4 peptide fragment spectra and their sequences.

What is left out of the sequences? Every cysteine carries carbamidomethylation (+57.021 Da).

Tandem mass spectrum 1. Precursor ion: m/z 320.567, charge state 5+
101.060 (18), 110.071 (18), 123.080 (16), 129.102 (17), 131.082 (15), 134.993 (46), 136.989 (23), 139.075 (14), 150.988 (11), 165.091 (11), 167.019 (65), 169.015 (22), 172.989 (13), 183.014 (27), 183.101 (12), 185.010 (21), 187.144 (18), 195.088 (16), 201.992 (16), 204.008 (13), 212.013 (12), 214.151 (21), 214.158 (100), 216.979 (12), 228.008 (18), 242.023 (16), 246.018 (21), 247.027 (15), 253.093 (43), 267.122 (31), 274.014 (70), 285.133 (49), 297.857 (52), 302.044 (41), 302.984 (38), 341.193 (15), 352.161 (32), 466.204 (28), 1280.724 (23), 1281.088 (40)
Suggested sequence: DHVNIGTIGHVDHGK (fairly high)
Theoretical neutral mass: 1597.7961 Da; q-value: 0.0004; Protein match: Elongation factor Tu (tuf, P74227); Organism: Synechocystis sp.; Neutral mass: 1597.799 Da; Stretches of unproven order: D1-H2, I5-D12, H13-K15
Explained peaks:
b2: 253.093
b3: 352.161
b4: 466.204
H immonium: 110.071
y1-H2O: 129.102
y3: 341.193

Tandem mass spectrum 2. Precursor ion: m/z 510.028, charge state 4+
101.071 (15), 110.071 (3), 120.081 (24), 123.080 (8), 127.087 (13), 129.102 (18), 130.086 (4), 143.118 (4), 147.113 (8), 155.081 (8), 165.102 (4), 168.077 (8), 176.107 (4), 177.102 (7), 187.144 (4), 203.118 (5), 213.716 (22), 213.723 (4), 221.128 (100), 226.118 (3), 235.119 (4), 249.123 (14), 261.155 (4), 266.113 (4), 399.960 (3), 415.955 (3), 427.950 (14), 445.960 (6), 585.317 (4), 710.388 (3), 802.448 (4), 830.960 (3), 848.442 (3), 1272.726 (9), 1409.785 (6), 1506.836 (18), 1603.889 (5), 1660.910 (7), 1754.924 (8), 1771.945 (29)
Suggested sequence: TFQGPPHGITVERDKLNK (fairly high)
Theoretical neutral mass: 2036.0803 Da; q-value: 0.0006; Protein match: Ribulose bisphosphate carboxylase large chain (cbbL, P54205); Organism: Synechocystis sp.; Neutral mass: 2036.083 Da; Stretches of unproven order: T1-F2, G8-L16
Explained peaks:
a2: 221.128
y16-NH3: 1771.945
F immonium: 120.081
y13: 1506.836
y1-H2O: 129.102
Q immonium: 101.071
b2: 249.123
int GP-CO: 127.087
y11: 1272.726
y1: 147.113
int GP: 155.081
y15: 1660.910
y12: 1409.785
y14: 1603.889
y2: 261.155
int PH: 235.119
y1-NH3: 130.086
y14++: 802.448
H immonium: 110.071
y15++: 830.960

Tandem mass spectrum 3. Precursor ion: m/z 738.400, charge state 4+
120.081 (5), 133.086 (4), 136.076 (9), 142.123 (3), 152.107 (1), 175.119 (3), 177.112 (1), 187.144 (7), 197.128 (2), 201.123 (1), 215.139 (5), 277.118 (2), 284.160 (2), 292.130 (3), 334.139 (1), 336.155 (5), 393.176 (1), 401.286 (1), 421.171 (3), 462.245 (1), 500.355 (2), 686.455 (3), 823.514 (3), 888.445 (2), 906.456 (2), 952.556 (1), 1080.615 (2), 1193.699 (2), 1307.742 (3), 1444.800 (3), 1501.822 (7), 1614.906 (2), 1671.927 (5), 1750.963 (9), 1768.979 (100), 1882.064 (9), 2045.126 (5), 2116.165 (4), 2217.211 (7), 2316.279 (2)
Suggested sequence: LTSGFEVTAYIPGIGHNLQEHSVVLIR (high)
Theoretical neutral mass: 2949.5712 Da; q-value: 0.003; Protein match: Small ribosomal subunit protein uS12 (rpsL, P74230); Organism: Synechocystis sp.; Neutral mass: 2949.571 Da; Stretches of unproven order: L1-T2, S3-E6, S22-V23
Explained peaks:
y16: 1768.979
y16-H2O: 1750.963
Y immonium: 136.076
y17: 1882.064
y20: 2217.211
y13: 1501.822
a2: 187.144
y18: 2045.126
int TAY: 336.155
y15: 1671.927
b2: 215.139
F immonium: 120.081
y19: 2116.165
y12: 1444.800
int SGFE: 421.171
y7: 823.514
y6: 686.455
y11: 1307.742
y1: 175.119
int SGF: 292.130
b2-H2O: 197.128
y14: 1614.906
b9-H2O: 888.445
y21: 2316.279
y9: 1080.615
int FE: 277.118
y10: 1193.699
b9: 906.456
y4: 500.355
b3-H2O: 284.160
y8: 952.556
y3: 401.286
int VT: 201.123
int TSGF: 393.176
int GFE: 334.139
int PGIGH: 462.245

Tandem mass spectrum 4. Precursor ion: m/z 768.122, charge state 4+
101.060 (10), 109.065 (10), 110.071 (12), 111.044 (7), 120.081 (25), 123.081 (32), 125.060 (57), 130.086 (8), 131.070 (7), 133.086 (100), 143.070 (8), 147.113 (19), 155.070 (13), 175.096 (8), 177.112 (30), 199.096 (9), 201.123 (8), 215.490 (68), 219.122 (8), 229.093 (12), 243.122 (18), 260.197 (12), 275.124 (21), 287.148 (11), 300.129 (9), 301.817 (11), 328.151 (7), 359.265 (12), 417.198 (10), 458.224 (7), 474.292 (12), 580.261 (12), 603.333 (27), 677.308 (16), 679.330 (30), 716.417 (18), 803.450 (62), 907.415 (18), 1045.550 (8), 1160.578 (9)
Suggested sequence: HHAAYVNNFNNAVAGTDLDNQSIEDVIK (high)
Theoretical neutral mass: 3068.4588 Da; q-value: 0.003; Protein match: Superoxide dismutase [Fe] (sodB, P77968); Organism: Synechocystis sp.; Neutral mass: 3068.459 Da; Stretches of unproven order: F9-A12, V13-L18, N20-Q21
Explained peaks:
y7: 803.450
b6: 679.330
y5: 603.333
F immonium: 120.081
b2: 275.124
y1: 147.113
b8: 907.415
y6: 716.417
b12++: 677.308
H immonium: 110.071
y4: 474.292
b5: 580.261
y2: 260.197
y3: 359.265
int NN: 229.093
b4: 417.198
y10: 1160.578
int NNA: 300.129
y9: 1045.550
int SI: 201.123
y1-NH3: 130.086
b3-H2O: 328.151
int QSIE: 458.224

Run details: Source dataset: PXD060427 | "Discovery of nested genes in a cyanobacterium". The sample was taken from Synechocystis sp. PCC 6803. The study combined ribosome profiling and deep proteomics to identify nested genes in the cyanobacterium Synechocystis sp. PCC 6803. FLAG-tagged proteins, including nested-gene products and their host-gene products, with sfGFP-FLAG as control, were expressed from a rhamnose-inducible plasmid and subjected to anti-FLAG co-immunoprecipitation in triplicate. High-density culture, rhamnose induction 24 h, bead lysis, DDM solubilisation, anti-FLAG M2 co-IP, FLAG peptide elution; Lys-C/trypsin digestion, StageTip cleanup; EASY-nLC 1200 C18 36 min gradient, Q Exactive HF DDA top7 HCD. The proteins were cleaved with trypsin. Mass spectrometer: Q Exactive HF. The software merged each recognised isotope cluster into one peak at charge 1.